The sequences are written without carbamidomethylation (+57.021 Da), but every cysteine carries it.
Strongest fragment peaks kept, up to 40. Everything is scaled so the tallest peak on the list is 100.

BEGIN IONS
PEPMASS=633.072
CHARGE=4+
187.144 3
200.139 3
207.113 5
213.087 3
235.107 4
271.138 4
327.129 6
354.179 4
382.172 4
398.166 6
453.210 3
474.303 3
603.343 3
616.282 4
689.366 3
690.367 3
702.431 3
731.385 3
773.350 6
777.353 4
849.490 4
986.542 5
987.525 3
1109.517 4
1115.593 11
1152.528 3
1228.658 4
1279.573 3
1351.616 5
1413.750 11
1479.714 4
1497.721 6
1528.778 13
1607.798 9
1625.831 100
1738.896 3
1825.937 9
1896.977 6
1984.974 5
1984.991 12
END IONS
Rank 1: GANGVAYASLPDNAIEHFVEQAKK
Probability correct: 0.99
Competing matches: n/a
Formula: C112H173N31O36; Monoisotopic mass: 2528.2660 Da; Cleavages seen: 12 of 23; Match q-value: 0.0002; Protein match: Pyruvate carboxylase (SMACR_05967, A0A8S8ZUM7); Protein positions: 618-641; Species: Sordaria macrospora; Precursor neutral mass: 2528.259 Da
What each peak is:
200.139,internal-AK
207.113,internal-AY-CO
213.087,internal-PD
235.107,internal-AY
271.138,internal-NGV
327.129,internal-PDN
382.172,b5-NH3
398.166,internal-PDNA
453.210,b6-NH3
474.303,y4
603.343,y5
616.282,b7-NH3
773.350,b9-H2O
849.490,y7
986.542,y8
1115.593,y9
1228.658,y10
1413.750,y12
1528.778,y13
1607.798,y14-H2O
1625.831,y14
1738.896,y15
1825.937,y16
1896.977,y17

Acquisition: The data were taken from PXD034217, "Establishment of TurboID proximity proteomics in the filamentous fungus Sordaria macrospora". Sample organism: Sordaria macrospora. Conditions of this sample: material: mycelium; medium: Sordaria Westergaard's medium with 50 nM biotin and 40 mg/L arginine; time: 4 days growth; treatment: biotin boost 10 µM, 30 min; extract: biotin affinity purification (Strep-Tactin). Digestion: trypsin. Acquisition instrument: Q Exactive HF. Fragment peaks have been charge-reduced to 1+ wherever their charge could be determined.